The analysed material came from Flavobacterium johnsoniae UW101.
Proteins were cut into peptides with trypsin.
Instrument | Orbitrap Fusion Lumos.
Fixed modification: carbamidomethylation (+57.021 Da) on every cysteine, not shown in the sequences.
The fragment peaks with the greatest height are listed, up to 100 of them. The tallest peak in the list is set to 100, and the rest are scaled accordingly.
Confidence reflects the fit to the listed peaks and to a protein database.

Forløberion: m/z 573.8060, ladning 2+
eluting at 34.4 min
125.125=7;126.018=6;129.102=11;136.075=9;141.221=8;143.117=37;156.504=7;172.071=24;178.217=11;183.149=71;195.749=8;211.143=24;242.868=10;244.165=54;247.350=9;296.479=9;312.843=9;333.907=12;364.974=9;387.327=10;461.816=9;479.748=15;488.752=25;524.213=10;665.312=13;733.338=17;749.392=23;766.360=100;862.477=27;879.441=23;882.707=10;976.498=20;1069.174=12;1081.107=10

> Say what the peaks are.
mz,ion
244.17,y2
665.31,y5
766.36,y6
879.44,y7
976.50,y8
488.75,y8(2+)
129.10,y1-18
479.75,y8-18(2+)
143.12,a2
183.15,int. IP-28
211.14,int. IP
733.34,int. PITEYE
136.08,imm. Y

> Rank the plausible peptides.
GIPITEYEPK
Probability correct: 99%
Close rivals: -

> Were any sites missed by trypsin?
Missed cleavages: none.

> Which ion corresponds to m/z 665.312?
The ion y5 gives the peak at m/z 665.312; it corresponds to the last 5 residues (EYEPK), charge 1+.

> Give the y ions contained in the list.
y2, y5, y6, y7 and y8.

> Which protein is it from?
Crossover junction endodeoxyribonuclease RuvC (ruvC, A5FK62), residues 100 to 109.